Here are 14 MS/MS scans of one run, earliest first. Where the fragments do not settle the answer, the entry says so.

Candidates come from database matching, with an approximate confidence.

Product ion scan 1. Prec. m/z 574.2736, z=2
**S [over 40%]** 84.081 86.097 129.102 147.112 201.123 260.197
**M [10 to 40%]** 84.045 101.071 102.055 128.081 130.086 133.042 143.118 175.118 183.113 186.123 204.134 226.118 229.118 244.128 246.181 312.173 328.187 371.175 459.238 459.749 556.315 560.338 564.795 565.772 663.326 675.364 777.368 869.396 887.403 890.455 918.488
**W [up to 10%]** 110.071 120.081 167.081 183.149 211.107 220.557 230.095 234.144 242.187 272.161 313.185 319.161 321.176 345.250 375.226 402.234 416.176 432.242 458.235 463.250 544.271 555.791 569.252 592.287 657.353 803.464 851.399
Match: C(cam)PLNAEAASSK
ID confidence: 99%
Could also be: -
Modified residues: carbamidomethylation on C1
Chemical formula: C46H78N14O18S
Mass error: -1.1 ppm
Peak identities: 84.045 E-H2O immonium, 84.081 K-NH3 immonium, 86.097 L/I immonium, 102.055 E immonium, 129.102 y1-H2O, 130.086 y1-NH3, 133.042 a1, 147.112 y1, 230.095 a2, 234.144 y2, 321.176 y3, 371.175 b3, 463.250 y5, 592.287 y6, 663.326 y7, 777.368 y8, 890.455 y9

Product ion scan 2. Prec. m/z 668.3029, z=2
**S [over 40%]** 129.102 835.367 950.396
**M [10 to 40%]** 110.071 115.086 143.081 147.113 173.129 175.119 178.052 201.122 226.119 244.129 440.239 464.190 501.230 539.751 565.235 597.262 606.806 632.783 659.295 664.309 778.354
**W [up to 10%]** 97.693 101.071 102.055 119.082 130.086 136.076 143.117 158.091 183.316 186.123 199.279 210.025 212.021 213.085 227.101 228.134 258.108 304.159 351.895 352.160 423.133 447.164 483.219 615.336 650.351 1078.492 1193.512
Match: AADKDGNVTC(cam)ER
ID confidence: 99%
Could also be: -
Modified residues: carbamidomethylation on C10
Chemical formula: C51H86N18O22S
Mass error: +2.1 ppm
Peak identities: 102.055 E immonium, 115.086 a2, 143.081 b2, 158.091 y1-NH3, 173.129 internal-VT-CO, 175.119 y1, 201.122 internal-VT, 244.129 internal-DK, 258.108 b3, 304.159 y2, 447.164 y3-NH3, 464.190 y3, 483.219 b5-H2O, 501.230 b5, 539.751 y9++, 565.235 y4, 597.262 y10++, 632.783 y11++, 659.295 precursor-H2O++, 664.309 y5, 778.354 y6, 835.367 y7, 950.396 y8, 1078.492 y9, 1193.512 y10

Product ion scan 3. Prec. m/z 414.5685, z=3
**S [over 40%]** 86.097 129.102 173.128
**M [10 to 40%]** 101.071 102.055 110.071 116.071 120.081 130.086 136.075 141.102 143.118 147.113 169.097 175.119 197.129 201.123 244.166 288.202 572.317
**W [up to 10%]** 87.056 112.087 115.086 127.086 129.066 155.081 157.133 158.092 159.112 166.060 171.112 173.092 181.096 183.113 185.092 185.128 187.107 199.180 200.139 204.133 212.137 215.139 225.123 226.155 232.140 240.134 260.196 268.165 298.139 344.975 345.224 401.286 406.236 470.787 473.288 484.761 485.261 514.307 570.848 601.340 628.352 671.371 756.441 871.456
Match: SLAPAEVPKGDR via the M+2 peak
ID confidence: 80%
Could also be: -
Peak identities: 86.097 L/I immonium, 102.055 E immonium, 112.087 R-NH3 immonium, 158.092 y1-NH3, 173.128 a2, 175.119 y1, 183.113 b2-H2O, 201.123 b2, 240.134 internal-APA, 244.166 a3, 298.139 internal-PAE, 484.761 y9++, 485.261 y9++ isotope, 572.317 y5, 671.371 y6, 871.456 y8

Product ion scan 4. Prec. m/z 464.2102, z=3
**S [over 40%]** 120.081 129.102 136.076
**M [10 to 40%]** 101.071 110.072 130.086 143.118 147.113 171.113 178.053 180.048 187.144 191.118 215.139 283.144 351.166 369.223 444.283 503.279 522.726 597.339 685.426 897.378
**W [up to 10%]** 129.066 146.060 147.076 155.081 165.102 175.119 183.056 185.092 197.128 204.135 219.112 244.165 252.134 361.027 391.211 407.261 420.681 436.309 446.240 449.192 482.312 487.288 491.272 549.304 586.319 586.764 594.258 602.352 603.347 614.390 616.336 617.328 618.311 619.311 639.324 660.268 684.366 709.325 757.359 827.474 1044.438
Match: (cam)-IGAFGYMEC(cam)SAK
ID confidence: 20%
Could also be: IGAFGYM(cam)EC(cam)SAK, probability 15%
Peak identities (top candidate): 120.081 F immonium, 129.102 y1-H2O, 130.086 y1-NH3, 136.076 Y immonium, 143.118 a1, 147.113 y1, 171.113 b1, 446.240 b4, 594.258 y5

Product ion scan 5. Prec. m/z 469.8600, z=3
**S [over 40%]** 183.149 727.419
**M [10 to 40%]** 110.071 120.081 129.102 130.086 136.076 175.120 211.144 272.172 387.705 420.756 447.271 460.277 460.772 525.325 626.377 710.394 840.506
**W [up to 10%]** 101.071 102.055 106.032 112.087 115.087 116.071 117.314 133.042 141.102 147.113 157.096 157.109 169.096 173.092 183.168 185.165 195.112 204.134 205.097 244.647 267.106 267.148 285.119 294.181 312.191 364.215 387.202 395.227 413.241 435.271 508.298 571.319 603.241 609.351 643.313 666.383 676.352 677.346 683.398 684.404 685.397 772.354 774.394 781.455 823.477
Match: none found

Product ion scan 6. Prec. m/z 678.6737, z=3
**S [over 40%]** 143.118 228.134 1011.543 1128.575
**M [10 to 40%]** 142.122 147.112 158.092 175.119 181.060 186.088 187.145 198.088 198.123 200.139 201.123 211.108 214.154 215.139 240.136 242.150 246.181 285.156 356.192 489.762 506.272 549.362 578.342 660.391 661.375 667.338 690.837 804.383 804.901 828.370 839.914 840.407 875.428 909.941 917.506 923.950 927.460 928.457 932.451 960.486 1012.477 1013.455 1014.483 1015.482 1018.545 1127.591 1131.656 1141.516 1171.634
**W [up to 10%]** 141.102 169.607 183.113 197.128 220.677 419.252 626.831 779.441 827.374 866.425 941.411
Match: (cam)-INAANIATDDERDKFAGR
ID confidence: 85%
Could also be: -
Modified residues: carbamidomethylation on the N-terminus
Chemical formula: C84H136N28O31
Mass error: +3.3 ppm
Peak identities: 143.118 a1, 158.092 y1-NH3, 175.119 y1, 285.156 b2, 356.192 b3, 489.762 y8++, 578.342 y5, 690.837 y12++, 804.383 y14++, 839.914 y15++, 866.425 b15++, 875.428 y16++, 923.950 y17-NH3++, 932.451 y17++, 960.486 y8-H2O

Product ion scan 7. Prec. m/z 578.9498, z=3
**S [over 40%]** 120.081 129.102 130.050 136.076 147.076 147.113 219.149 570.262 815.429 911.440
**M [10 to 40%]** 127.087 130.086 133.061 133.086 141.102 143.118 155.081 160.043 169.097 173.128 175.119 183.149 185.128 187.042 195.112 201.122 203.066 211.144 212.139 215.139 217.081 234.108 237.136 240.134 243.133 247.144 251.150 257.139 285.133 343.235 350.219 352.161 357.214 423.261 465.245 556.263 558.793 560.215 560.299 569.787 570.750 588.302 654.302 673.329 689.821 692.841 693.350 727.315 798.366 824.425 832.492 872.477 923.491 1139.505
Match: LNVHYHC(cam)SGAPAAPLQ
ID confidence: 65%
Could also be: -
Peak identities: 130.050 y1-NH3, 136.076 Y immonium, 147.076 y1, 243.133 y2-NH3, 357.214 y3, 570.262 b10++, 654.302 b12++, 689.821 b13++, 1139.505 b10

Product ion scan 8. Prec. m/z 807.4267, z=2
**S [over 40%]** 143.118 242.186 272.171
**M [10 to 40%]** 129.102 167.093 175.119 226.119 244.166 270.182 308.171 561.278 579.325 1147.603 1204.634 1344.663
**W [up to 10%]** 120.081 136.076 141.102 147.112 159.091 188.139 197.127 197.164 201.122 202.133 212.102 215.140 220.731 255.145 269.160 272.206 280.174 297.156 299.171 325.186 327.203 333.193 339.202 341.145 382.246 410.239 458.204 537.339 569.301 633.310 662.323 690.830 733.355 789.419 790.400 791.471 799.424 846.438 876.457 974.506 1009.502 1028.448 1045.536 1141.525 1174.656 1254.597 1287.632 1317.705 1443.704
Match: (cam)-IVGGNAAQLAQFDPR
ID confidence: 70%
Could also be: -
Peak identities: 120.081 F immonium, 143.118 a1, 175.119 y1, 242.186 a2, 255.145 y2-NH3, 270.182 b2, 272.171 y2, 327.203 b3, 569.301 b6, 662.323 y5, 733.355 y6, 846.438 y7, 974.506 y8, 1045.536 y9, 1287.632 y12, 1344.663 y13

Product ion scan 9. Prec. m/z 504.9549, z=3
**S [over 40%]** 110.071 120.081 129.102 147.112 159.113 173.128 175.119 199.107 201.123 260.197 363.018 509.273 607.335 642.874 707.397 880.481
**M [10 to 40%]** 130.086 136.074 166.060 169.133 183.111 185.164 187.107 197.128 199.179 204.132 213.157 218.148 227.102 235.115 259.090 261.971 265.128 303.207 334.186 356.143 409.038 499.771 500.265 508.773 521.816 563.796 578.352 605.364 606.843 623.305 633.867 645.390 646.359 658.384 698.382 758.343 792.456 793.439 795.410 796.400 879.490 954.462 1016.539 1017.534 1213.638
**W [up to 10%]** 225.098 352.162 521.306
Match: ISVPVHSFASLN(deam)IK
ID confidence: 70%
Could also be: -
Peak identities: 110.071 H immonium, 120.081 F immonium, 129.102 y1-H2O, 130.086 y1-NH3, 147.112 y1, 173.128 a2, 183.111 b2-H2O, 201.123 b2, 260.197 y2, 334.186 internal-PVH, 500.265 y9-H2O++, 509.273 y9++, 607.335 y11++, 793.439 y7, 880.481 y8, 1017.534 y9, 1213.638 y11

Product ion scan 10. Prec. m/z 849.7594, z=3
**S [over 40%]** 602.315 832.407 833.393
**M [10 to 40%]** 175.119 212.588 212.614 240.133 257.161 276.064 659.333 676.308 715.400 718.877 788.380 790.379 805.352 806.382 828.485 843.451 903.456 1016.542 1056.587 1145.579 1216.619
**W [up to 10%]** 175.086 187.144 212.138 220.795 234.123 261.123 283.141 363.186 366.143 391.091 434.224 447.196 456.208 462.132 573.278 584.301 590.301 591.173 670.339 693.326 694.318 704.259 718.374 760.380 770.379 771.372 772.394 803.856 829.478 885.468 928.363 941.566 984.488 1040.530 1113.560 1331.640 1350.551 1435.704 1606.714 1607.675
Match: (cam)-AKPYEGSILEADC(cam)DILIPAASEK
ID confidence: 65%
Could also be: AK(cam)PYEGSILEADC(cam)DILIPAASEK, probability 5%
Peak identities (top candidate): 240.133 b2-NH3, 257.161 b2, 261.123 internal-PY, 276.064 internal-DC(cam), 363.186 y3, 391.091 internal-DC(cam)D, 434.224 y4, 456.208 internal-PAASE, 462.132 internal-ADC(cam)D, 584.301 y6-H2O, 602.315 y6, 693.326 y13-NH3++, 715.400 y7, 790.379 b7, 803.856 b14++, 828.485 y8, 903.456 b8, 941.566 y9, 1016.542 b9, 1056.587 y10, 1145.579 b10, 1216.619 b11, 1331.640 b12, 1606.714 b14

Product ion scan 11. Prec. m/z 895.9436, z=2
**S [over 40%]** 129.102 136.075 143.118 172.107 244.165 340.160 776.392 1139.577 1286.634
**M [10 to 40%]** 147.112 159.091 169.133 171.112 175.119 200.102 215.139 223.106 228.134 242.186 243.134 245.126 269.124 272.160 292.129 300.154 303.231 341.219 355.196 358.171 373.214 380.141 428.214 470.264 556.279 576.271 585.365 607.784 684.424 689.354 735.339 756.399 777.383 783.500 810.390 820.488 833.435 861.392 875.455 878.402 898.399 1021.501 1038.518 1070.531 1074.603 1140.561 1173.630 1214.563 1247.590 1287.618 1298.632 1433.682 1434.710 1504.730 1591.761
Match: (cam)-AASAFFTYVSLSQEGR
ID confidence: 60%
Could also be: -
Peak identities: 136.075 Y immonium, 172.107 a2, 175.119 y1, 200.102 b2, 269.124 b3-H2O, 340.160 b4-H2O, 358.171 b4, 576.271 y5, 689.354 y6, 735.339 b7-H2O, 776.392 y7, 875.455 y8, 898.399 b8-H2O, 1021.501 y9-NH3, 1038.518 y9, 1139.577 y10, 1286.634 y11, 1433.682 y12, 1504.730 y13, 1591.761 y14

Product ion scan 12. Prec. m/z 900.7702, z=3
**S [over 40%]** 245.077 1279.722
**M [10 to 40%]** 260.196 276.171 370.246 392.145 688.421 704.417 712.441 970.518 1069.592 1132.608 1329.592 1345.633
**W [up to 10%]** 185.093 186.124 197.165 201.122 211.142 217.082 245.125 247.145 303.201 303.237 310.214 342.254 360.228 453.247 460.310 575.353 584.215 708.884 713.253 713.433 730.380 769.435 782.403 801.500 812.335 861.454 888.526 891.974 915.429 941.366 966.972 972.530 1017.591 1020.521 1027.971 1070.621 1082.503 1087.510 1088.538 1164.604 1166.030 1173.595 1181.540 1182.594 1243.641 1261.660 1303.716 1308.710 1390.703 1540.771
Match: (cam)-KAIPPGC(cam)GDEVEEEDESILDTVIK
ID confidence: 80%
Could also be: K(cam)AIPPGC(cam)GDEVEEEDESILDTVIK, probability 10%
Peak identities (top candidate): 186.124 b1, 260.196 y2, 342.254 a3, 370.246 b3, 460.310 y4, 584.215 internal-PPGC(cam)GD, 688.421 y6, 801.500 y7, 888.526 y8, 1017.591 y9, 1082.503 b10, 1132.608 y10, 1166.030 y21++, 1181.540 b11, 1243.641 y11-H2O, 1261.660 y11, 1390.703 y12

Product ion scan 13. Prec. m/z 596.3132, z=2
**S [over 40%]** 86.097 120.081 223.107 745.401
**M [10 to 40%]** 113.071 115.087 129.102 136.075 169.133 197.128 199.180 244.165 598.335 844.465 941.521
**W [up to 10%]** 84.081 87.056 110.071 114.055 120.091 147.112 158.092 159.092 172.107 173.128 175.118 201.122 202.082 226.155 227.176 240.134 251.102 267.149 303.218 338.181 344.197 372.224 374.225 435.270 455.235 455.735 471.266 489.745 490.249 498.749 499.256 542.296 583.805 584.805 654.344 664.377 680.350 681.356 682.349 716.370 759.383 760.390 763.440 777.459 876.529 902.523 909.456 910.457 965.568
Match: SYPVFYLFR
ID confidence: 99%
Could also be: -
Modified residues: none
Chemical formula: C61H82N12O13
Mass error: -0.5 ppm
Peak identities: 86.097 L/I immonium, 120.081 F immonium, 136.075 Y immonium, 158.092 y1-NH3, 169.133 internal-PV-CO, 175.118 y1, 197.128 internal-PV, 223.107 a2, 251.102 b2, 344.197 internal-PVF, 435.270 y3, 471.266 y7++, 598.335 y4, 745.401 y5, 844.465 y6, 941.521 y7

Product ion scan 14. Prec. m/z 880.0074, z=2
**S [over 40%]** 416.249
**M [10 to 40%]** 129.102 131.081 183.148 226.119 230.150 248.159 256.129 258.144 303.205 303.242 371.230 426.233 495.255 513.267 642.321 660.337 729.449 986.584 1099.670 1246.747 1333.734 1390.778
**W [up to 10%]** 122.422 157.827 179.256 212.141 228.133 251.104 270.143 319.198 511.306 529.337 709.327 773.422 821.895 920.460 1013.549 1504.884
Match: (cam)-TPIGSFLGSLSLLPATK
ID confidence: 65%
Could also be: -
Peak identities: 129.102 y1-H2O, 131.081 a1, 228.133 a2, 230.150 y2-H2O, 248.159 y2, 256.129 b2, 258.144 internal-IGS, 270.143 internal-PAT, 319.198 y3, 371.230 internal-LGSL, 416.249 y4, 426.233 b4, 495.255 b5-H2O, 513.267 b5, 529.337 y5, 642.321 b6-H2O, 660.337 b6, 729.449 y7, 773.422 b7, 986.584 y10, 1099.670 y11, 1246.747 y12, 1390.778 y14

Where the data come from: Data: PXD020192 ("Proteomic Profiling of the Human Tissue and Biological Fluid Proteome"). Sample: Homo sapiens. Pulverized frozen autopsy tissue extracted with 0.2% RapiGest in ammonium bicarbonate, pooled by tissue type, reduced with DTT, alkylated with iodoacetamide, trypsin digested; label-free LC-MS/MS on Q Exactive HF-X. Sample details: material: medulla oblongata; clinical group: normal. Proteolytic enzyme: trypsin. Fragmented using HCD.